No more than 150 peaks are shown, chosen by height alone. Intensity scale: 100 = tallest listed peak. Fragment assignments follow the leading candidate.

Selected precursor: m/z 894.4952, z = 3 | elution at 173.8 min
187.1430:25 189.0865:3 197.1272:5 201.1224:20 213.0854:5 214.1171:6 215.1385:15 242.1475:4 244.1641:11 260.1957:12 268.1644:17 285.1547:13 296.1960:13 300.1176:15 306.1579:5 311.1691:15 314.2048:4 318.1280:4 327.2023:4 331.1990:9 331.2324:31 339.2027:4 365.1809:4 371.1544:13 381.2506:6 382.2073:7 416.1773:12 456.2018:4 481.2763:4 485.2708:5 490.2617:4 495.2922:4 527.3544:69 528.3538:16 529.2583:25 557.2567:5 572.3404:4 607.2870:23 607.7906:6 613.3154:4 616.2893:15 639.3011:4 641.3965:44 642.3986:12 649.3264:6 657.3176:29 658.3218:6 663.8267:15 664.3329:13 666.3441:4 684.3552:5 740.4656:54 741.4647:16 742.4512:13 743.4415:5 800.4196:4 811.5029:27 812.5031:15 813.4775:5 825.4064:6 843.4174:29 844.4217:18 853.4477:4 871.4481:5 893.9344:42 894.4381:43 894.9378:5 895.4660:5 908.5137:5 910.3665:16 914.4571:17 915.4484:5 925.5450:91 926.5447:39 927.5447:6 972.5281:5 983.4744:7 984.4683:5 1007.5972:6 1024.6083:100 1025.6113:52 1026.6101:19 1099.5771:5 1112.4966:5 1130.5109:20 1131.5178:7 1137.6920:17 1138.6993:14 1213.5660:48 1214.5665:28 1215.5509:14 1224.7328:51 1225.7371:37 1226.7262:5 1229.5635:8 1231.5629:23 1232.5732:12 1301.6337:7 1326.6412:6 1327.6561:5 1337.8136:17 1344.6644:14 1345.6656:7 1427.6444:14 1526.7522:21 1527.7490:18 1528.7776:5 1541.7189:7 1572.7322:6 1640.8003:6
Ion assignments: internal-TL-CO (187.1430); internal-PV (197.1272); internal-IS (201.1224); internal-VN (214.1171); internal-TL (215.1385); internal-IQ (242.1475); y2 (260.1957); internal-PVA (268.1644); internal-VNA (285.1547); internal-SET-H2O (300.1176); internal-VNP (311.1691); y3-NH3 (314.2048); internal-SET (318.1280); internal-IVN (327.2023); y3 (331.2324); internal-PVAI (381.2506); internal-AVNP (382.2073); b3 (416.1773); y5 (527.3544); y5 isotope (528.3538); b4 (529.2583); b10-NH3^2 (557.2567); b11-H2O^2 (607.2870); b11-H2O^2 isotope (607.7906); b11^2 (616.2893); b5-H2O (639.3011); y6 (641.3965); y6 isotope (642.3986); b5 (657.3176); b5 isotope (658.3218); b12-H2O^2 (663.8267); b12-H2O^2 isotope (664.3329); y7 (740.4656); y7 isotope (741.4647); y8 (811.5029); y8 isotope (812.5031); b7-H2O (825.4064); b7 (843.4174); b7 isotope (844.4217); y9-NH3 (908.5137); b8 (914.4571); y9 (925.5450); y9 isotope (926.5447); y9 2nd isotope (927.5447); b9-H2O (983.4744); y10-NH3 (1007.5972); y10 (1024.6083); y10 isotope (1025.6113); y10 2nd isotope (1026.6101); y11 (1137.6920); y11 isotope (1138.6993); b11-H2O (1213.5660); b11-H2O isotope (1214.5665); y12 (1224.7328); y12 isotope (1225.7371); b11 (1231.5629); b11 isotope (1232.5732); b12-H2O (1326.6412); b12-H2O isotope (1327.6561); y13 (1337.8136); b12 (1344.6644); b12 isotope (1345.6656); b14-H2O (1526.7522); b14-H2O isotope (1527.7490)
Rank 1: (carb)-DKEIQSVASETLISIVNAVNPVAIK, leaning, 65%; or DK(carb)EIQSVASETLISIVNAVNPVAIK, doubtful, 10%; or something unlisted, doubtful, 25%

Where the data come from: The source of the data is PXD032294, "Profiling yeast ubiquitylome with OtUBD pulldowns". Sample: Saccharomyces cerevisiae. Sample conditions: material: whole cell lysate, affinity pulldown eluate; medium: YPD; time: mid-exponential phase. Digestion of the proteins employed trypsin. Instrument of acquisition: Q Exactive.